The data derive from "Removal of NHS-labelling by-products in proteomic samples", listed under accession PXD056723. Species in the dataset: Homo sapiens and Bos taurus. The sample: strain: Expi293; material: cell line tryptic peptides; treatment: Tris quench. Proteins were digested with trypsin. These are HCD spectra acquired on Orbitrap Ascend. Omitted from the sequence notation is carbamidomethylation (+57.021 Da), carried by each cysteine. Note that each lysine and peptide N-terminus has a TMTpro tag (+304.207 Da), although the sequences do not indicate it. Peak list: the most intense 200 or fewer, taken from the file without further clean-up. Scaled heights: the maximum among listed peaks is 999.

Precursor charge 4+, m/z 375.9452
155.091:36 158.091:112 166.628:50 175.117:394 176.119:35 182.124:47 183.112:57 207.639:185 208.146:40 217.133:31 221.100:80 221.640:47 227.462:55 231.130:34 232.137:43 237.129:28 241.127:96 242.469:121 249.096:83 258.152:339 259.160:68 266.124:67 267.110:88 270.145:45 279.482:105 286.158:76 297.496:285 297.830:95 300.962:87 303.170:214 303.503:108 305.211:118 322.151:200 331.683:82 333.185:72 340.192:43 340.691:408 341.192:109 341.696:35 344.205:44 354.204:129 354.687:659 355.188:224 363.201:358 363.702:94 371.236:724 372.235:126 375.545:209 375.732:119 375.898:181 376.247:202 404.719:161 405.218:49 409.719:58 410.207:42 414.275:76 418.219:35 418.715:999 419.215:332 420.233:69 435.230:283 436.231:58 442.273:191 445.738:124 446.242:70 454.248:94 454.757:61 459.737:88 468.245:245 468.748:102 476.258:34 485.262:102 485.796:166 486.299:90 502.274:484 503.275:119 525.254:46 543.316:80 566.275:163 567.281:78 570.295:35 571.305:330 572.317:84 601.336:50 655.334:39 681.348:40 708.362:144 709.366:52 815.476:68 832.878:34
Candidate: HEHQVMLM(ox)R
Reliability: confident, 98%
Close rivals: -
Mods: oxidation on M8
Elemental formula: C57[13C]7H106N18[15N]2O17S2
Bonds covered: 8 of 8
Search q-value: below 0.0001
Neutral mass: 1499.752 Da
Residues the ladder does not order: none
Matched peaks: [(175.117, "y1+"), (322.151, "y2+"), (435.230, "y3+"), (566.275, "y4+"), (442.273, "b1+"), (221.640, "b1++"), (571.305, "b2+"), (286.158, "b2++"), (708.362, "b3+"), (354.687, "b3++"), (418.715, "b4++"), (279.482, "b4+++"), (468.245, "b5++"), (158.091, "y1-NH3+"), (258.152, "y2-CH4SO+"), (371.236, "y3-CH4SO+"), (418.219, "y3-NH3+"), (502.274, "y4-CH4SO+"), (409.719, "b4-H2O++"), (410.207, "b4-NH3++"), (459.737, "b5-NH3++"), (525.254, "b6-NH3++"), (655.334, "b8-NH3++"), (414.275, "a1+"), (543.316, "a2+"), (266.124, "int(HQ)"), (305.211, "intact tag"), (176.119, "y1+ isotope"), (355.188, "b3++ isotope"), (419.215, "b4++ isotope"), (436.231, "y3+ isotope"), (468.748, "b5++ isotope"), (503.275, "y4-CH4SO+ isotope"), (567.281, "y4+ isotope"), (709.366, "b3+ isotope")]